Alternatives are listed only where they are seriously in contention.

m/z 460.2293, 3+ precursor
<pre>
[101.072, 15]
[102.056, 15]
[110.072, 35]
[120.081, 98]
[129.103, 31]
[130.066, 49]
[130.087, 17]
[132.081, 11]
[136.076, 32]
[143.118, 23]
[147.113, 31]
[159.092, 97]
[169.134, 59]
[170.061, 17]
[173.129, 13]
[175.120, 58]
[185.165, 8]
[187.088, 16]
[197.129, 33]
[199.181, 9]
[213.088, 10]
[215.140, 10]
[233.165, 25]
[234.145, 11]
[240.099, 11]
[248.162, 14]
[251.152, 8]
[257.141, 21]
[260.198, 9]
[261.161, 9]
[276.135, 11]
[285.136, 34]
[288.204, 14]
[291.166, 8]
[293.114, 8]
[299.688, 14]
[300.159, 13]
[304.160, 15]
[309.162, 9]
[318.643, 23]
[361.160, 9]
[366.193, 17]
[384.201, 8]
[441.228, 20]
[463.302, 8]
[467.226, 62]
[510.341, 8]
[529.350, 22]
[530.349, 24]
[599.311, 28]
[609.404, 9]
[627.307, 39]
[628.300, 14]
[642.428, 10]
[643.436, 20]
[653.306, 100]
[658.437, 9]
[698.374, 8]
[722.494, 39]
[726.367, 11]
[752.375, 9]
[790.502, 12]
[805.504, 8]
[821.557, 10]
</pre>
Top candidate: HFVGWVWYER
Estimated confidence: 0.99
PTMs: none
Intensity explained: 50%
Cleavages seen: 8 of 9
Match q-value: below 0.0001
Protein's organism: Homo sapiens
Observed mass: 1377.666 Da
Fragment annotation:
102.056: imm(E)
110.072: imm(H)
120.081: imm(F)
136.076: imm(Y)
159.092: imm(W)
175.120: y1+
257.141: a2+
285.136: b2+
293.114: internal-YE
304.160: y2+
318.643: y4-NH3++
366.193: b3-H2O+
384.201: b3+
441.228: b4+
467.226: y3+
599.311: a5+
627.307: b5+
653.306: y4+
726.367: b6+
752.375: y5+

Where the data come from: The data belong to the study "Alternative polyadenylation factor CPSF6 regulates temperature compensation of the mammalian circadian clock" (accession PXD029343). The origin of the sample is Homo sapiens. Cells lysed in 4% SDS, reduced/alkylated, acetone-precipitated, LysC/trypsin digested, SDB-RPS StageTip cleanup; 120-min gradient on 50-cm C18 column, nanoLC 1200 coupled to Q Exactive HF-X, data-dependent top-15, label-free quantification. Sample details: strain: U-2 OS; material: cells. The digesting enzyme was trypsin. Fragmentation: HCD.